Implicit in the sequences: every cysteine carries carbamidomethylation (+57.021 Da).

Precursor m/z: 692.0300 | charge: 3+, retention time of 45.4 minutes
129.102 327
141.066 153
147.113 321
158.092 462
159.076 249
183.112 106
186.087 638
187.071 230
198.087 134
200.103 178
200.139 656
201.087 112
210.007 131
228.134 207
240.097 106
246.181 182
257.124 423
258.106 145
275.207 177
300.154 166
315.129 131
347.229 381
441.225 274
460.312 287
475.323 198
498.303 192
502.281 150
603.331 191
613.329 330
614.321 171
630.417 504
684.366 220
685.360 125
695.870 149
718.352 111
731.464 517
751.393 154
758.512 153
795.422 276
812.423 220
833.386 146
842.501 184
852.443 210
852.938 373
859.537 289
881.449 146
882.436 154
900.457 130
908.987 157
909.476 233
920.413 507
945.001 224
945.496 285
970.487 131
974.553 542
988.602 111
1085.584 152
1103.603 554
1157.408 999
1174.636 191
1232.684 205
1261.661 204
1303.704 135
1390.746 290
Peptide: KNAALDAQSAEDQTGLLTVK via the M+1 peak, fairly confident, 90%
Formula: C87H149N25O33
Calculated monoisotopic mass: 2072.0750 Da
Share of listed intensity explained: 41%
Cleavages seen: 13 of 19
Observed mass: 2073.068 Da (M+1 peak)
Assignments: 129.102 [y1-H2O]; 147.113 [y1]; 246.181 [y2]; 257.124 [int NAA]; 300.154 [int ALD]; 315.129 [int DAQ]; 347.229 [y3]; 441.225 [b9-H2O++]; 460.312 [y4]; 498.303 [b5]; 613.329 [b6]; 630.417 [y6]; 684.366 [b7]; 731.464 [y7]; 812.423 [b8]; 842.501 [y8-NH3]; 881.449 [b9-H2O]; 882.436 [b9-NH3]; 970.487 [b10]; 974.553 [y9]; 1085.584 [y10-H2O]; 1103.603 [y10]; 1174.636 [y11]; 1261.661 [y12]

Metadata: organism=Homo sapiens. The digest was prepared with trypsin. Fragmentation = HCD.